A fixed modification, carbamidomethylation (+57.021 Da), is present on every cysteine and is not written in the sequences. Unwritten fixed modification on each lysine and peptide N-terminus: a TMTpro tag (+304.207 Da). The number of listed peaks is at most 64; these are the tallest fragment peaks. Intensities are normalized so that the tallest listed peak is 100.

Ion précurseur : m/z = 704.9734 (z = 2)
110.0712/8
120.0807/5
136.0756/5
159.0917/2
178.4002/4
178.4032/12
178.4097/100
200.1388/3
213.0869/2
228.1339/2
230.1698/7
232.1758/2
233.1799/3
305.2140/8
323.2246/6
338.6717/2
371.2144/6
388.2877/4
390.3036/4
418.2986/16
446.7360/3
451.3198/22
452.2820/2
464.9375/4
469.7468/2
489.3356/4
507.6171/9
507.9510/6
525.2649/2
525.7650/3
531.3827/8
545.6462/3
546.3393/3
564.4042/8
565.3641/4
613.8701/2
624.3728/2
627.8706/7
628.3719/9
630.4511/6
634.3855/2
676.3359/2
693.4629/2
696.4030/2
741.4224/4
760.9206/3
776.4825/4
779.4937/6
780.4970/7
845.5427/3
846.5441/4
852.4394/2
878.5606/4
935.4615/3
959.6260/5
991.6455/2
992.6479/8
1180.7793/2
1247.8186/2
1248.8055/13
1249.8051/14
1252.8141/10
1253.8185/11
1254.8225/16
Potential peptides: {"LIVSQLK": 0.95}
Modifications: only the fixed ones; Chemical formula: C53[13C]14H119N11[15N]4O16; Calculated monoisotopic mass: 1407.9310 Da; Precursor error: +0.9 ppm; Intensity explained: 20%; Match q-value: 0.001; Protein: Fanconi anemia group D2 protein (FANCD2, Q9BXW9); Residues: 175-181
Ion assignments: 305.2140 [tag ion] | 390.3036 [a1] | 418.2986 [b1] | 451.3198 [y1] | 531.3827 [b2] | 564.4042 [y2] | 630.4511 [b3] | 779.4937 [y4] | 845.5427 [b5] | 878.5606 [y5] | 991.6455 [y6]

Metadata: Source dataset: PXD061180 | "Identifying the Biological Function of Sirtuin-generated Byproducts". The material is from Homo sapiens. Enzymatic digestion was performed using trypsin. Peptides were fragmented with HCD and the spectra were recorded on Orbitrap Fusion Lumos.